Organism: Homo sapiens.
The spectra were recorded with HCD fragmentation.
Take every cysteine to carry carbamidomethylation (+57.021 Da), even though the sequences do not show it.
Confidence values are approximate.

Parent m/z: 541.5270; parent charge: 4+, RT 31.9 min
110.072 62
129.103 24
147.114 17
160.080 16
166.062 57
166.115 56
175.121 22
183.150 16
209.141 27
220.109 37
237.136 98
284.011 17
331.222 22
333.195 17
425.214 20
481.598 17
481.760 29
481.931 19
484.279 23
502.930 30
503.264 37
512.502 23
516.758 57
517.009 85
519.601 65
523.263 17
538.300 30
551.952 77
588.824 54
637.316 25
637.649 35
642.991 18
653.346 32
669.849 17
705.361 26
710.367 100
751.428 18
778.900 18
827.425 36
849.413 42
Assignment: VHWSPHNETILASSGTDRR
Conf.: secure, 99%
Alternatives: none in contention
Calculated monoisotopic mass: 2162.0617 Da
Precursor mass error: +7.9 ppm
Protein's organism: Homo sapiens
Residues the ladder does not order: W3-S4, A12-D17
Fragment matches: 110.072 [immonium H]; 166.115 [y2²⁺]; 175.121 [y1]; 209.141 [a2]; 237.136 [b2]; 331.222 [y2]; 425.214 [y8²⁺]; 481.760 [y9²⁺]; 516.758 [y18⁴⁺]; 517.009 [y18⁴⁺ M+1]; 519.601 [y14³⁺]; 538.300 [y10²⁺]; 551.952 [y15³⁺]; 588.824 [y11²⁺]; 642.991 [y17³⁺]; 653.346 [y12²⁺]; 710.367 [y13²⁺]; 778.900 [y14²⁺]; 827.425 [y15²⁺]